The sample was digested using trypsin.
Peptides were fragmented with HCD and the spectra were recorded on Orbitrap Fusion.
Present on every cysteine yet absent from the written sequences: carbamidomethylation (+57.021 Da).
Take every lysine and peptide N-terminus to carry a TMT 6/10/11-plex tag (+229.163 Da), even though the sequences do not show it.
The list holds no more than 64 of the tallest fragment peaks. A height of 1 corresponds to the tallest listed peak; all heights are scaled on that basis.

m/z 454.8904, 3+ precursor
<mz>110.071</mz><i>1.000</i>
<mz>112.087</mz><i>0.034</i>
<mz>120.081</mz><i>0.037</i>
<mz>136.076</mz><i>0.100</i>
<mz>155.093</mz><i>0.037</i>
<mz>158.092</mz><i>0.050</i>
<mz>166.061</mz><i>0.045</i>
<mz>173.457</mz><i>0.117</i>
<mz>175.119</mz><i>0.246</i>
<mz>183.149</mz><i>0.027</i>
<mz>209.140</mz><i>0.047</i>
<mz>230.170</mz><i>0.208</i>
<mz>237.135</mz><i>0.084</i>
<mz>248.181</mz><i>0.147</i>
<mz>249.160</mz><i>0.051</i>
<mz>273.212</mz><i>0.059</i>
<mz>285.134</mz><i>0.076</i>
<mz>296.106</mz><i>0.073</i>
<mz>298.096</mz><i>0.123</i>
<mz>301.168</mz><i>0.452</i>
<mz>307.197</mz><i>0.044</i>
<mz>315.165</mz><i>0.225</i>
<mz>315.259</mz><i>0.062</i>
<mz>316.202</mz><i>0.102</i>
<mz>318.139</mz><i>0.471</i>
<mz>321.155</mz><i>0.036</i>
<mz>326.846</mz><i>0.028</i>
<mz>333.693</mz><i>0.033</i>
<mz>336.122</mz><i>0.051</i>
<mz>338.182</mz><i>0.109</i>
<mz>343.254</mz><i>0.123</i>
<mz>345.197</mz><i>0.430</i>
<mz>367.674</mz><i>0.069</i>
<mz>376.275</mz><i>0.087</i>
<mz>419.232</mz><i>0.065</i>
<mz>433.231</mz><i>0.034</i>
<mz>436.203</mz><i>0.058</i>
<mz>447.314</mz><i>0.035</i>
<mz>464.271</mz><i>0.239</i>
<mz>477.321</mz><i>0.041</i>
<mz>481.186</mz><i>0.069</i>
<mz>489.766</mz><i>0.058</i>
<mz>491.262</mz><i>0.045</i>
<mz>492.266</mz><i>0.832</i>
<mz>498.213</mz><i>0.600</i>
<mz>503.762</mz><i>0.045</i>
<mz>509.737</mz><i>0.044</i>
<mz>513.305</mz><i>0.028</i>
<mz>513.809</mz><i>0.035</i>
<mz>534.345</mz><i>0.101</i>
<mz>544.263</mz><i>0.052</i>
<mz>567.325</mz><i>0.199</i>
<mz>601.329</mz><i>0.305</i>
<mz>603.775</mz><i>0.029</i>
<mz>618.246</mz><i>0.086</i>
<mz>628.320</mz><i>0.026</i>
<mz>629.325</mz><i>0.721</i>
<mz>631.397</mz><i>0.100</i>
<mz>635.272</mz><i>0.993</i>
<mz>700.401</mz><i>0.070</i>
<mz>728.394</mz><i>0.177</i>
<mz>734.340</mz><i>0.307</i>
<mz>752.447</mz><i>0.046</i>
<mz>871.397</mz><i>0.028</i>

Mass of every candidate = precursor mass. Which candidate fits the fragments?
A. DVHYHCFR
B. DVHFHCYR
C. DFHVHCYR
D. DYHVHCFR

Chosen: C (DFHVHCYR). Matched b and y ions: 3 for A, 9 for B, 16 for C and 3 for D.

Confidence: 99%
Assignments: 175.119 is y1, 338.182 is y2, 498.213 is y3, 635.272 is y4, 318.139 is y4(2+), 734.340 is y5, 367.674 is y5(2+), 871.397 is y6, 436.203 is y6(2+), 509.737 is y7(2+), 345.197 is b1, 492.266 is b2, 629.325 is b3, 315.165 is b3(2+), 728.394 is b4, 433.231 is b5(2+), 158.092 is y1-17, 321.155 is y2-17, 481.186 is y3-17, 618.246 is y4-17, 464.271 is a2, 601.329 is a3, 700.401 is a4, 209.140 is HV-28 internal, 237.135 is HV internal, 285.134 is FH internal, 298.096 is HC internal, 110.071 is immonium H, 112.087 is immonium R-17, 120.081 is immonium F, 136.076 is immonium Y, 230.170 is whole tag